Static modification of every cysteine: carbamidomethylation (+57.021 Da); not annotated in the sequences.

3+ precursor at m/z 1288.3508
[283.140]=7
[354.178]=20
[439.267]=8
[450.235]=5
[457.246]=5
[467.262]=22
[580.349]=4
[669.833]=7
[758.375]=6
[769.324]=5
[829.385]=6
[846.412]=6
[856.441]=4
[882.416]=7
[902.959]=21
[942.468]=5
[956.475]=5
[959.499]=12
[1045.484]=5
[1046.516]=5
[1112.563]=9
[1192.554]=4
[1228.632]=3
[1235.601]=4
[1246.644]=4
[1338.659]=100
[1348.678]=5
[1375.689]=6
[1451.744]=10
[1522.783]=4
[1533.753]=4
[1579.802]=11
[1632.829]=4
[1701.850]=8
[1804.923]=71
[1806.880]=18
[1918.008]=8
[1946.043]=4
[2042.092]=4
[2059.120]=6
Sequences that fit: {"GIFNSNGGVLSSIETGVSIIIPQGAIPEGVEQEIYFK": 0.90}
Chemical formula: C175H276N42O56
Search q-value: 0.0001
From protein: Tight junction protein 1 (TJP1, Q07157)
Location: 1638-1674
Stretches of unproven order: G1-V9, S12-I13, T15-G16, S18-I20, P22-Q23, P27-E28, G29-V30, E31-I34, Y35-K37
Annotated peaks: 1338.659: y11, 1804.923: y16, 467.262: int(PQGAI), 902.959: y16²⁺, 354.178: int(PQGA), 959.499: b10, 1579.802: y14, 1451.744: y12, 1112.563: y9, 1918.008: y17, 1701.850: b18-H2O, 669.833: y11²⁺, 283.140: int(PQG), 846.412: b9, 829.385: b9-NH3, 2059.120: b21, 1375.689: b14, 1046.516: b11, 942.468: b10-NH3, 457.246: y3, 956.475: y7, 1946.043: b20, 1632.829: b17, 2042.092: b21-NH3, 1533.753: b16, 1246.644: b13, 1522.783: y13, 1228.632: b13-H2O

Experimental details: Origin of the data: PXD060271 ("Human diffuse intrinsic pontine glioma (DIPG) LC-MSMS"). Organism(s): Homo sapiens. Sample conditions: material: cells; extract: anti-Flag immunoprecipitation. Digested with trypsin. Note that the data were acquired on Q Exactive HF with HCD fragmentation.